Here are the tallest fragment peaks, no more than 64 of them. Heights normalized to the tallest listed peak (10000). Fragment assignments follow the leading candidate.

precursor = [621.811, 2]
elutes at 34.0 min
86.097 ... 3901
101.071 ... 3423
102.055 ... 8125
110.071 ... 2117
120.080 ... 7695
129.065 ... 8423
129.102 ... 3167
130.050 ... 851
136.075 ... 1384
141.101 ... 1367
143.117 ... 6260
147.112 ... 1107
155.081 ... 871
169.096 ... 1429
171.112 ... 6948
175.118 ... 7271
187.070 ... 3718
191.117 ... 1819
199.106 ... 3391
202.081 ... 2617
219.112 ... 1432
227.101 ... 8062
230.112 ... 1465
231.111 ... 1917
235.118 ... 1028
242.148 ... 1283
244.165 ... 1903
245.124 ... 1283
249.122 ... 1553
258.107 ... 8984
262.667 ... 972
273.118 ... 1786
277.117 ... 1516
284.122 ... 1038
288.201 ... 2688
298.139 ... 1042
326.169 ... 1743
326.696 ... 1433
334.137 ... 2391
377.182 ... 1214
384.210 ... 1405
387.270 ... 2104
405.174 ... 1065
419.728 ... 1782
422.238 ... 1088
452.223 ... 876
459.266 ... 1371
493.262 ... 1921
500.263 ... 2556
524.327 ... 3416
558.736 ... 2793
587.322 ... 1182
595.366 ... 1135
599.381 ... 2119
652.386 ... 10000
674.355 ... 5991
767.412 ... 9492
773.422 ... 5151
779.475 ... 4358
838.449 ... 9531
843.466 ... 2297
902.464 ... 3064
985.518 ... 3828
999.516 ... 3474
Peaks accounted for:
  175.118 y1
  288.201 y2
  387.270 y3
  524.327 y4
  595.366 y5
  652.386 y6
  326.696 y6^2+
  767.412 y7
  384.210 y7^2+
  838.449 y8
  419.728 y8^2+
  985.518 y9
  493.262 y9^2+
  129.065 b2
  258.107 b3
  405.174 b4
  101.071 a2
  230.112 a3
  377.182 a4
  187.070 GE internal
  191.117 FA-CO internal
  219.112 FA internal
  249.122 EF-CO internal
  277.117 EF internal
  334.137 GEF internal
  86.097 L/I immonium
  102.055 E immonium
  110.071 H immonium
  120.080 F immonium
Assignment: AGEFADGAHVLR (prob. 99%)
Modified residues: none; Molecular formula: C54H83N17O17; Theoretical neutral mass: 1241.6153 Da; From protein: Glutamine--tRNA ligase (glnS, A0A0K2GIC4); Protein positions: 166-177; Organism: Nitrospira moscoviensis; Precursor neutral mass: 1241.607 Da; Stretches of unproven order: A1-G2
Probable co-eluting peptide: GIAPEVSQGAGVR (2+), giving b2 171.112, b3 242.148, y5 459.266, y6 587.322, y7 674.355, y8 773.422, y9 902.464, y10 999.516

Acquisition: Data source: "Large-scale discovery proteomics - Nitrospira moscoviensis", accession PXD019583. The sample was sourced from Nitrospira moscoviensis. Conditions of this sample: run type: fraction series; strain: M-1; genome: NZ_CP011801.1; material: cells; medium: NOB mineral salts medium with nitrite; setting: membrane bioreactor, steady state; extract: soluble protein fraction, high pH reversed-phase fractionated; fraction: high pH fraction 3. The peptides result from digestion with trypsin. Spectra were acquired on Q Exactive.